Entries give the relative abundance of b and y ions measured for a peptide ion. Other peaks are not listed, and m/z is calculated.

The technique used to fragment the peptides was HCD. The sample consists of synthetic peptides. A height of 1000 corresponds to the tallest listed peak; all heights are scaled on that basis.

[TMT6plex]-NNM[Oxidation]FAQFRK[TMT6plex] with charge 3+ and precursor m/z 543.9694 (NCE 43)
266.692; 30 <y2^2+>
340.226; 70 <y3^2+>
344.213; 530 <b1>
376.276; 850 <y1>
404.256; 100 <y4^2+>
439.774; 140 <y5^2+>
458.256; 1000 <b2>
513.308; 370 <y6^2+>
532.377; 30 <y2>
679.445; 20 <y3>
752.360; 20 <b4>
807.504; 20 <y4>
823.397; 20 <b5>
878.541; 30 <y5>
1025.609; 20 <y6>

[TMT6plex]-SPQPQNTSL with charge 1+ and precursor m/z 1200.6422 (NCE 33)
317.202; 350 <b1>
414.255; 20 <b2>
434.225; 30 <y4>
542.314; 1000 <b3>
562.283; 10 <y5>
639.366; 30 <b4>
659.336; 670 <y6>
767.425; 180 <b5>
787.394; 10 <y7>
881.468; 190 <b6>
884.447; 290 <y8>
982.516; 120 <b7>
1069.548; 90 <b8>

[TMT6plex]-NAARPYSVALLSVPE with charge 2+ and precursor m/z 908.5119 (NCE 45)
148.060; 50 <y1>
245.113; 1000 <y2>
344.213; 170 <b1>
415.250; 230 <b2>
486.287; 210 <b3>
495.272; 190 <b7^2+>
544.806; 340 <b8^2+>
580.325; 790 <b9^2+>
636.867; 320 <b10^2+>
642.388; 110 <b4>
693.409; 50 <b11^2+>
728.419; 30 <y7>
902.505; 20 <b6>
989.537; 40 <b7>
1088.605; 60 <b8>
1159.642; 120 <b9>
1272.726; 40 <b10>

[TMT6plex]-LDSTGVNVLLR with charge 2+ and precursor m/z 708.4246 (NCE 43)
175.119; 1000 <y1>
288.203; 120 <y2>
343.254; 240 <b1>
401.287; 110 <y3>
458.281; 600 <b2>
500.355; 90 <y4>
545.313; 120 <b3>
614.398; 60 <y5>
646.361; 150 <b4>
703.382; 730 <b5>
713.467; 20 <y6>
770.488; 120 <y7>
802.451; 410 <b6>
871.536; 90 <y8>
916.494; 790 <b7>
958.568; 570 <y9>
1015.562; 200 <b8>
1073.595; 190 <y10>
1128.646; 60 <b9>
1241.730; 70 <b10>

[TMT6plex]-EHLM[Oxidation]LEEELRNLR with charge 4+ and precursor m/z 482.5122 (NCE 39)
175.119; 190 <y1>
248.639; 270 <b2^2+>
279.677; 10 <y4^2+>
288.203; 40 <y2>
305.182; 180 <b3^2+>
336.219; 510 <y5^2+>
359.213; 470 <b1>
378.699; 240 <b4^2+>
400.741; 100 <y6^2+>
402.246; 100 <y3>
435.241; 50 <b5^2+>
465.262; 190 <y7^2+>
496.272; 1000 <b2>
499.763; 50 <b6^2+>
509.268; 10 <b10^3+>
529.783; 230 <y8^2+>
564.284; 30 <b7^2+>
586.325; 470 <y9^2+>
609.356; 90 <b3>
659.843; 60 <y10^2+>
756.391; 10 <b4>
998.518; 10 <b6>

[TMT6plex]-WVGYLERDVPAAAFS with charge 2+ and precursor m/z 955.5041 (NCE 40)
253.118; 170 <y2>
416.250; 1000 <b1>
515.318; 370 <b2>
563.282; 130 <y6>
567.319; 90 <b7^2+>
572.339; 310 <b3>
624.832; 740 <b8^2+>
662.351; 40 <y7>
674.367; 90 <b9^2+>
722.893; 140 <b10^2+>
735.403; 450 <b4>
758.411; 280 <b11^2+>
793.930; 270 <b12^2+>
829.449; 90 <b13^2+>
848.487; 280 <b5>
933.479; 140 <y9>
977.529; 180 <b6>
1062.521; 30 <y10>
1175.605; 40 <y11>
1248.657; 100 <b8>
1338.669; 20 <y12>
1347.726; 10 <b9>
1395.690; 130 <y13>
1494.759; 90 <y14>